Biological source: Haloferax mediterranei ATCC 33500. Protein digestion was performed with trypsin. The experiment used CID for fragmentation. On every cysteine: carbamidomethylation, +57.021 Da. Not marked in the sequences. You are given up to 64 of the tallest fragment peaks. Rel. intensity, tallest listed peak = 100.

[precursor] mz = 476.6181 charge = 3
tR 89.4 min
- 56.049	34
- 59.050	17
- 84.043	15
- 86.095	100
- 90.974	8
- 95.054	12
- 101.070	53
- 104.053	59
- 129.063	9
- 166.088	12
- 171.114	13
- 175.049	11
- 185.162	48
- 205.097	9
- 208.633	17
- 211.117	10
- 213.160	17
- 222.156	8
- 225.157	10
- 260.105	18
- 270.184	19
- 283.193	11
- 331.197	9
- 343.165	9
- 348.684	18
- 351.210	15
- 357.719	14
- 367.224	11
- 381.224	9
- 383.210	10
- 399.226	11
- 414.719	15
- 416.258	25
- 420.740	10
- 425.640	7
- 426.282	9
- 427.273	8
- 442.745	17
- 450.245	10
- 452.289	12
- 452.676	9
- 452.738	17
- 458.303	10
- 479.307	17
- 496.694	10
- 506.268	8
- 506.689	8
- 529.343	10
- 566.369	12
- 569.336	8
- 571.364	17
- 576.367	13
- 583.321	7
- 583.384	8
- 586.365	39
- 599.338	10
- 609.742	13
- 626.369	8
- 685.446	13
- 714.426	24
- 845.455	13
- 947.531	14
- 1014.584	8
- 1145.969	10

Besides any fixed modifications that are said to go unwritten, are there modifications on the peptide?
None to report.

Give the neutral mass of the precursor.
Result 1426.832 Da; calc: (m/z − 1.00728) × 3.

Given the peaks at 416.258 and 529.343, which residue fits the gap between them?
The spacing comes out at 113.085. That corresponds to leucine or isoleucine (L/I), residue mass 113.084.

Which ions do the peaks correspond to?
416.258 y3 +LQR
208.633 y3^2
529.343 y4 +I
586.365 y5 +G
357.719 y6^2 +Q
845.455 y7 +M
213.160 b2 +LV
270.184 b3 +G
583.384 b6 +LVT
714.426 b7 +M
569.336 y5-NH3
414.719 y7-NH3^2
599.338 y11-H2O^2
185.162 a2
171.114 internal GL
260.105 internal MQ
84.043 immonium Q-NH3
86.095 immonium L/I
101.070 immonium Q
104.053 immonium M

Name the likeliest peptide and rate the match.
LVGLVTMQGILQR 99%